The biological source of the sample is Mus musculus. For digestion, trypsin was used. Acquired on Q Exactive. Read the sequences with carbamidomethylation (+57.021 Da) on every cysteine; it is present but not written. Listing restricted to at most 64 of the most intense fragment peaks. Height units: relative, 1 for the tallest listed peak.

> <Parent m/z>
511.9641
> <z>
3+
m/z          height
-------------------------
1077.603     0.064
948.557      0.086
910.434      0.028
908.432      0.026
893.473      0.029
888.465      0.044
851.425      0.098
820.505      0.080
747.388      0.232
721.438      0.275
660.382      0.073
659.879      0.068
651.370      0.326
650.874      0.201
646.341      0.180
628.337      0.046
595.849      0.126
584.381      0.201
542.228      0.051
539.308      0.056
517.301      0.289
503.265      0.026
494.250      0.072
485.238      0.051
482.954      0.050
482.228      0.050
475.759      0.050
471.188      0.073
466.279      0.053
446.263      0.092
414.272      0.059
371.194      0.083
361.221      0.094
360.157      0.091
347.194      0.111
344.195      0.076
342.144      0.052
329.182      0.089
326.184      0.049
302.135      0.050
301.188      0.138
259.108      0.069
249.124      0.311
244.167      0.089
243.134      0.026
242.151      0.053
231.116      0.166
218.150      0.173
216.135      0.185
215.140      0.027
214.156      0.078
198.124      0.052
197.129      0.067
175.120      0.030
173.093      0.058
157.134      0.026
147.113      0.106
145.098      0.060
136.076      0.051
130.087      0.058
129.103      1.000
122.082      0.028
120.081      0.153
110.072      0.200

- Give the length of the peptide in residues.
  Length: 14 residues.

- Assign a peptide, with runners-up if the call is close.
  SKQLEQVHAVIGPK (very high, 99%)

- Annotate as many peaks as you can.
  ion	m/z
y1	147.113
y2	244.167
y3	301.188
y4	414.272
y6	584.381
y7	721.438
y7^2+	361.221
y8	820.505
y9	948.557
y10	1077.603
y10^2+	539.308
y11^2+	595.849
y12^2+	659.879
y13^3+	482.954
b2	216.135
b3	344.195
b8^2+	475.759
y1-18	129.103
y1-17	130.087
y12-18^2+	650.874
y12-17^2+	651.370
b2-18	198.124
b3-18	326.184
int. QLE	371.194
imm(H)	110.072
y12^2+ M+1	660.382